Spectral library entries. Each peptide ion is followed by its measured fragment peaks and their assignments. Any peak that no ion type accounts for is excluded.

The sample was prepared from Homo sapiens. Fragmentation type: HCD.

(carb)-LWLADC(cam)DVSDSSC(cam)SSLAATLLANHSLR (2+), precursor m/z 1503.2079
157.0974 / 8 "b1"
159.0918 / 79 "W immonium"
175.1190 / 14 "y1"
272.1762 / 12 "internal WL-CO"
276.0647 / 12 "internal DC(cam)"
300.1711 / 34 "internal WL"
343.1762 / 100 "b2"
371.2090 / 8 "internal WLA"
375.2347 / 18 "y3"
391.0936 / 13 "internal DC(cam)D"
456.2604 / 43 "b3"
462.1300 / 19 "internal ADC(cam)D"
486.2336 / 22 "internal WLAD"
512.2947 / 35 "y4"
527.2994 / 13 "b4"
609.3143 / 10 "y5-NH3"
626.3374 / 38 "y5"
642.3290 / 10 "b5"
680.3494 / 8 "y6-NH3"
697.3743 / 47 "y6"
810.4575 / 39 "y7"
923.5445 / 25 "y8"
1024.5916 / 49 "y9"
1095.6261 / 44 "y10"
1166.6615 / 41 "y11"
1366.7954 / 15 "y13"
1453.7985 / 20 "y14"
1787.9137 / 20 "y17"
Confidence: 99%

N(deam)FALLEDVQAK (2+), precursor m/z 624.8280
120.0813 / 21 "F immonium"
129.1030 / 7 "y1-H2O"
130.0872 / 4 "y1-NH3"
147.1135 / 6 "y1"
157.1341 / 9 "internal AL-CO"
185.1295 / 7 "internal AL"
199.1809 / 4 "internal LL-CO"
215.1397 / 5 "internal LE-CO"
218.1511 / 9 "y2"
227.1753 / 2 "internal LL"
228.1350 / 4 "internal VQ"
235.1084 / 90 "a2"
243.1345 / 6 "internal LE"
263.1034 / 93 "b2"
298.2127 / 2 "internal ALL"
306.1456 / 2 "a3"
316.1279 / 2 "b3-H2O"
328.1982 / 8 "y3-H2O"
329.1826 / 9 "y3-NH3"
334.1405 / 82 "b3"
343.1626 / 5 "internal DVQ"
346.2093 / 14 "y3"
358.1615 / 6 "internal LED"
414.1985 / 2 "internal DVQA"
445.2791 / 21 "y4"
457.2313 / 4 "internal LEDV"
472.2043 / 2 "internal EDVQ"
532.3160 / 2 "a5"
560.3060 / 24 "b5"
671.3376 / 6 "b6-H2O"
689.3483 / 64 "b6"
802.4328 / 100 "y7"
915.5161 / 45 "y8"
986.5532 / 40 "y9"
Confidence: 99%

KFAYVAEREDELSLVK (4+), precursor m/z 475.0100
120.0815 / 17 "F immonium"
129.1029 / 40 "y1-H2O"
130.0869 / 14 "y1-NH3"
136.0763 / 24 "Y immonium"
147.1134 / 24 "y1"
173.1289 / 9 "internal LS-CO"
201.1242 / 12 "internal LS"
228.1711 / 5 "y2-H2O"
235.1093 / 4 "internal AY"
246.1821 / 25 "y2"
329.1976 / 6 "b3-H2O"
347.2086 / 12 "b3"
359.2661 / 10 "y3"
382.1771 / 6 "internal FAY"
446.2991 / 45 "y4"
482.2803 / 14 "a4"
492.2611 / 5 "b4-H2O"
493.2501 / 6 "b4-NH3"
510.2732 / 73 "b4"
530.2227 / 5 "internal ERED"
544.8038 / 6 "y9++"
559.3846 / 9 "y5"
600.3181 / 9 "y10-H2O++"
605.3014 / 15 "b10++"
635.8407 / 10 "y11-H2O++"
644.8432 / 100 "y11++"
669.8224 / 35 "b11++"
694.3762 / 8 "y12++"
Confidence: 99%

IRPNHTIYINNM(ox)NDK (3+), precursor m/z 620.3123
110.0715 / 8 "H immonium"
129.1021 / 8 "y1-H2O"
136.0756 / 10 "Y immonium"
147.1127 / 6 "y1"
253.1653 / 10 "b2-NH3"
262.1392 / 6 "y2"
270.1921 / 6 "b2"
309.6765 / 33 "b5++"
351.1954 / 86 "b6-H2O++"
360.2006 / 100 "b6++"
376.1815 / 7 "y3"
407.7374 / 36 "b7-H2O++"
416.7426 / 27 "b7++"
481.2883 / 14 "b4"
489.2704 / 12 "b8-H2O++"
498.2750 / 35 "b8++"
523.2179 / 6 "y4"
573.2638 / 8 "y5-CH4SO"
590.3524 / 8 "a5"
614.3076 / 24 "precursor-H2O+++"
614.6427 / 36 "precursor-NH3+++"
618.3470 / 28 "b5"
637.2612 / 13 "y5"
687.3038 / 21 "y6-CH4SO"
701.3779 / 14 "b6-H2O"
719.3979 / 12 "b6"
734.2756 / 8 "y6-NH3"
751.3040 / 40 "y6"
800.3928 / 15 "y7-CH4SO"
804.4853 / 5 "a7"
832.4761 / 13 "b7"
864.3895 / 30 "y7"
963.4513 / 38 "y8-CH4SO"
995.5332 / 7 "b8"
1027.4524 / 57 "y8"
1076.5339 / 12 "y9-CH4SO"
1140.5364 / 14 "y9"
Confidence: 99%

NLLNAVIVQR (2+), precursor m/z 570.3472
84.0446 / 11 "Q-NH3 immonium"
86.0965 / 100 "L/I immonium"
87.0552 / 4 "a1"
101.0708 / 10 "Q immonium"
158.0915 / 4 "y1-NH3"
175.1180 / 17 "y1"
186.0855 / 6 "internal NA"
200.1384 / 91 "a2"
211.1063 / 3 "b2-NH3"
228.1333 / 58 "b2"
299.1706 / 5 "internal LNA"
303.1769 / 3 "y2"
323.2054 / 4 "b3-H2O"
341.2157 / 27 "b3"
402.2444 / 15 "y3"
515.3279 / 29 "y4"
614.3984 / 30 "y5"
685.4328 / 29 "y6"
782.4492 / 6 "y7-NH3"
799.4758 / 85 "y7"
912.5580 / 81 "y8"
Confidence: 99%